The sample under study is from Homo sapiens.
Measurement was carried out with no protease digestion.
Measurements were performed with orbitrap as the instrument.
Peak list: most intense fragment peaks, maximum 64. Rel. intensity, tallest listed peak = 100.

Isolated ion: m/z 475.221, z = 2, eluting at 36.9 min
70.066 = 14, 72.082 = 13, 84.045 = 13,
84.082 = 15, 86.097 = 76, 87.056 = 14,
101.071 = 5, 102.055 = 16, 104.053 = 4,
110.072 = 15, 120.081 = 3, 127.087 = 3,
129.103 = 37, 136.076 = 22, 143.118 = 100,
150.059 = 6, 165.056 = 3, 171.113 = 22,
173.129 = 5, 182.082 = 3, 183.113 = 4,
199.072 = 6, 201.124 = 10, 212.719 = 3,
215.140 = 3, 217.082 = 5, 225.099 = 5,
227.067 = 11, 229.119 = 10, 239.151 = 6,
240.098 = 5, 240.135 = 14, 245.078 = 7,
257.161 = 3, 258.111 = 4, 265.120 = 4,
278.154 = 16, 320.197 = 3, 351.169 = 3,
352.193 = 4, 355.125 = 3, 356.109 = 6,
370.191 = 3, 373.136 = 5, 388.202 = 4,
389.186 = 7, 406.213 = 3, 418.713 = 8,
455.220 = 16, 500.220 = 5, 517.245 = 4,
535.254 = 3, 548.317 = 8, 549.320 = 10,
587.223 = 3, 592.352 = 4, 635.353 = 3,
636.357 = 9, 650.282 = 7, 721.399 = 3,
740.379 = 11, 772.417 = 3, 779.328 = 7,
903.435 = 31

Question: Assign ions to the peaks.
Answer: 150.059 = y1 +M | 278.154 = y2 +K | 406.213 = y3 +Q | 535.254 = y4 +E | 650.282 = y5 +D | 779.328 = y6 +E | 171.113 = b2 +GL | 388.202 = y3-H2O | 389.186 = y3-NH3 | 517.245 = y4-H2O | 143.118 = a2 | 355.125 = int(DEQ-H2O) | 373.136 = int(DEQ) | 84.045 = immonium E-H2O | 84.082 = immonium K-NH3 | 86.097 = immonium L/I | 101.071 = immonium Q | 102.055 = immonium E | 104.053 = immonium M

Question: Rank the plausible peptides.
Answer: GLEDEQKM (firm, 99%)